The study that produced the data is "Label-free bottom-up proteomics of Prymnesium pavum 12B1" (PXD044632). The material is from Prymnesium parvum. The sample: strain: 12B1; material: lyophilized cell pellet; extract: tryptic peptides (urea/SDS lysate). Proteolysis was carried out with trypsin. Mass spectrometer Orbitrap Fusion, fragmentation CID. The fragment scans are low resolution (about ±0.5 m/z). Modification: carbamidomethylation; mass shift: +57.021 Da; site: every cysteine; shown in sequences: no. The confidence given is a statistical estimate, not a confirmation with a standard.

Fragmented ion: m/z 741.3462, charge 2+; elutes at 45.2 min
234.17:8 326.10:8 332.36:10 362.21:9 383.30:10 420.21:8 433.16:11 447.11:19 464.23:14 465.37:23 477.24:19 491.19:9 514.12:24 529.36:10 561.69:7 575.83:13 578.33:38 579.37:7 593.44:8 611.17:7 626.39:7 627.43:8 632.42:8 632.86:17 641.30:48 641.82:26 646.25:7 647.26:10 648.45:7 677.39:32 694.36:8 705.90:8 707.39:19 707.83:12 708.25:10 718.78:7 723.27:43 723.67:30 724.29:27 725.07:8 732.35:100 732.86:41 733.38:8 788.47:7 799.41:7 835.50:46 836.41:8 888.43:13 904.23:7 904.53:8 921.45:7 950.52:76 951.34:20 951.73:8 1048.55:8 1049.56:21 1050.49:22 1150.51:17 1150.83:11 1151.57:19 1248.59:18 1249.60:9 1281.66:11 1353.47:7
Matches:
#1 AEMTVDKETGWSK (confidence 0.99)
Modified residues: none
Molecular formula: C63H100N16O23S
Explained intensity: 48%
Protein: Uncharacterized protein (AB1Y20_007582, A0AB34IZ76)
Location: 221-233
Measured neutral mass: 1480.678 Da
Residues the ladder does not order: S12-K13
Annotated peaks: 234.17 [y2] | 420.21 [y3] | 477.24 [y4] | 578.33 [y5] | 707.39 [y6] | 835.50 [y7] | 950.52 [y8] | 1049.56 [y9] | 1150.51 [y10] | 575.83 [y10 2+] | 1281.66 [y11] | 641.30 [y11 2+] | 705.90 [y12 2+] | 433.16 [b4] | 647.26 [b6] | 904.53 [b8] | 1248.59 [b11] | 632.42 [y11-H2O 2+] | 732.35 [prec-H2O 2+] | 579.37 [y5 isotope] | 836.41 [y7 isotope] | 951.34 [y8 isotope] | 1249.60 [b11 isotope]